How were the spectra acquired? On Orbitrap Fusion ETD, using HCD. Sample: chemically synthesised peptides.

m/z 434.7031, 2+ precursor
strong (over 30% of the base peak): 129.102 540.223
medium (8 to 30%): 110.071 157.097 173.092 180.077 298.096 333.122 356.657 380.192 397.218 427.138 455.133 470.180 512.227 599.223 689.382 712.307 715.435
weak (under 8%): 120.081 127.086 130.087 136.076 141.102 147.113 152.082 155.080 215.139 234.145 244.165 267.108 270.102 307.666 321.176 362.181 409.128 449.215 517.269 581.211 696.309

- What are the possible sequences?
  GVLEHC(cam)PG, firm

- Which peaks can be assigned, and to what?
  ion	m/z
y2	173.092
y3	333.122
y4	470.180
y5	599.223
y6	712.307
y6²⁺	356.657
b2	157.097
b6	696.309
y2-H2O	155.080
y5-H2O	581.211
a2	129.102
internal EH	267.108
internal HC(cam)-CO	270.102
internal HC(cam)	298.096
internal LEH-H2O	362.181
internal LEH	380.192
internal EHC(cam)-H2O	409.128
internal EHC(cam)	427.138
internal LEHC(cam)	540.223
imm H	110.071

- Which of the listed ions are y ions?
  y2, y3, y4, y5 and y6.